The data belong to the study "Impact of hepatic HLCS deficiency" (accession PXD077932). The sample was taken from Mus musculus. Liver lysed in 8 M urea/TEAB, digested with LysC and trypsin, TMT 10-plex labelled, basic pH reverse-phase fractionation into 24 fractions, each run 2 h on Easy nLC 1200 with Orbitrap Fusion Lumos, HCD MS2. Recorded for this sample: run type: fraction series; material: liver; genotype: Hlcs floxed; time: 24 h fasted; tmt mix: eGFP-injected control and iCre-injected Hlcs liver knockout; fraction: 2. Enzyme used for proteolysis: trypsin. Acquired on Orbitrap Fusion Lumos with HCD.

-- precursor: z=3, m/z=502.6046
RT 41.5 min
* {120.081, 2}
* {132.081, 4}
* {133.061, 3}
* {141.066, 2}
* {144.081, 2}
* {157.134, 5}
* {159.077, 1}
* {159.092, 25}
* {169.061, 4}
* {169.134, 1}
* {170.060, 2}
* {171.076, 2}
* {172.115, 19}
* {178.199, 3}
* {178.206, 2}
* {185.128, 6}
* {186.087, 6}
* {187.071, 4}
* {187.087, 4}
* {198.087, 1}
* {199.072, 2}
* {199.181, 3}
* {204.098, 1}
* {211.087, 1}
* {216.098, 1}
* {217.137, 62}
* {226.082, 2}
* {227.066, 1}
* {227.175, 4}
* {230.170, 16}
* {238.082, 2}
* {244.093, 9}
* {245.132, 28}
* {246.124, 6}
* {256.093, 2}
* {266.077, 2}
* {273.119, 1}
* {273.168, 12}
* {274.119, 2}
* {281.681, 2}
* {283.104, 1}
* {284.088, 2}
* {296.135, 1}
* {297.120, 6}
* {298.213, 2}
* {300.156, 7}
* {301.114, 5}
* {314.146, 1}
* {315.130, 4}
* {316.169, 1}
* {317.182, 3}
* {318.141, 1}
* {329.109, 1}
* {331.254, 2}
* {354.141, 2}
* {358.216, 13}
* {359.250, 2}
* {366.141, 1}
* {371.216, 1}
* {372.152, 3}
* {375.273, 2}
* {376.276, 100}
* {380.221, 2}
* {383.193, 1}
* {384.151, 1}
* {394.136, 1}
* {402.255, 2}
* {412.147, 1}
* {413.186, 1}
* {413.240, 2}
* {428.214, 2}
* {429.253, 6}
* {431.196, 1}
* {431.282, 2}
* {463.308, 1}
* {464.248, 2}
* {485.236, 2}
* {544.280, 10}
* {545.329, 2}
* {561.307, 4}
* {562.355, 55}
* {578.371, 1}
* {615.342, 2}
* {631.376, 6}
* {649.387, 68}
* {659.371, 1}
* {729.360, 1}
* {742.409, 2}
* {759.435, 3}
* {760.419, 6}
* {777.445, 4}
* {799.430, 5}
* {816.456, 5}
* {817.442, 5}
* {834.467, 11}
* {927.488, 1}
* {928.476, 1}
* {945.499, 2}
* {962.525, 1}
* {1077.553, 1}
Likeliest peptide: MLLADQGQSWK[TMT6plex]
How sure: 0.99
Mods: a TMT 6/10/11-plex tag on K11; Bond coverage: 9 of 10; Residues the ladder does not order: M1-L2
Peak labels: internal-LA-CO at 157.134 | internal-AD-CO at 159.077 | imm(W) at 159.092 | internal-LA at 185.128 | internal-QG at 186.087 | internal-AD at 187.071 | internal-QS-H2O at 198.087 | internal-LL-CO at 199.181 | internal-QS at 216.098 | a2 at 217.137 | internal-LL at 227.175 | cleaved tag at 230.170 | internal-DQ at 244.093 | b2 at 245.132 | internal-SW-CO at 246.124 | internal-GQS at 273.119 | y2-NH3(2+) at 273.168 | internal-SW at 274.119 | y2(2+) at 281.681 | internal-LLA at 298.213 | internal-LAD at 300.156 | internal-DQG at 301.114 | internal-QGQ at 314.146 | internal-ADQ at 315.130 | b3 at 358.216 | y1-NH3 at 359.250 | internal-ADQG at 372.152 | y1 at 376.276 | y4-H2O(2+) at 380.221 | internal-LLAD at 413.240 | internal-LADQ at 428.214 | b4 at 429.253 | b5 at 544.280 | y2-NH3 at 545.329 | y2 at 562.355 | y3-H2O at 631.376 | y3 at 649.387 | b7 at 729.360 | y4-H2O at 759.435 | y4-NH3 at 760.419 | y4 at 777.445 | y5-H2O at 816.456 | y5-NH3 at 817.442 | y5 at 834.467 | y6-NH3 at 945.499 | y6 at 962.525 | y7 at 1077.553